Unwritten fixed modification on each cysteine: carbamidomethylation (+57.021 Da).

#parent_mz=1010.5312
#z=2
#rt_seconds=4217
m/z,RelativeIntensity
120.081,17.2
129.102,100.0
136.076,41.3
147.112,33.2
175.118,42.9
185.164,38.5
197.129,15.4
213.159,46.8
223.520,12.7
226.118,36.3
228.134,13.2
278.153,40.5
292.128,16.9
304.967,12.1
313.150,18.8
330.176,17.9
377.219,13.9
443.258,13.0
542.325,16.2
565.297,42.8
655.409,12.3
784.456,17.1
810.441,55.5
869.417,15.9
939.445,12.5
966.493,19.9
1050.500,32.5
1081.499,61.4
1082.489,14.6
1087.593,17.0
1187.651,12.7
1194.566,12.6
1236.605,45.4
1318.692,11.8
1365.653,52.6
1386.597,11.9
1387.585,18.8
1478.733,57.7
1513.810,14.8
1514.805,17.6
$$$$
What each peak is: y1 +K (147.11), y2 +M (278.15), y3 +V (377.22), y5 +ST (565.30), y9 (1050.50), y11 +SV (1236.61), y12 +E (1365.65), y13 +L (1478.73), b2 +IV (213.16), b5 +SNK (542.33), b6 +L (655.41), b7 +E (784.46), y1-H2O (129.10), a2 (185.16), int QV (228.13), int SNK (330.18), int SNKL (443.26)
Proposed sequence: IVSNKLESVEEQVSTVMK
Confidence: high, 99%
PTMs: none
Calculated mass: 2019.0558 Da
Bond coverage: 9 of 17
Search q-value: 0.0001
Protein's organism: Mus musculus
Residues the ladder does not order: I1-V2, S3-K5, S8-V9, E10-V13, S14-T15

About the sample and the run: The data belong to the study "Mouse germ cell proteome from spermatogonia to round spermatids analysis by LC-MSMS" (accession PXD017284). Sample origin: Mus musculus. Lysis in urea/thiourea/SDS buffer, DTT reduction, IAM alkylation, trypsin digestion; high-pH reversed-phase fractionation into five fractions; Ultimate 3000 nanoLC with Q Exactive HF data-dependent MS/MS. Sample details: material: male germ cells; fraction: fraction 3. Digest: trypsin. Measured on Q Exactive HF (HCD).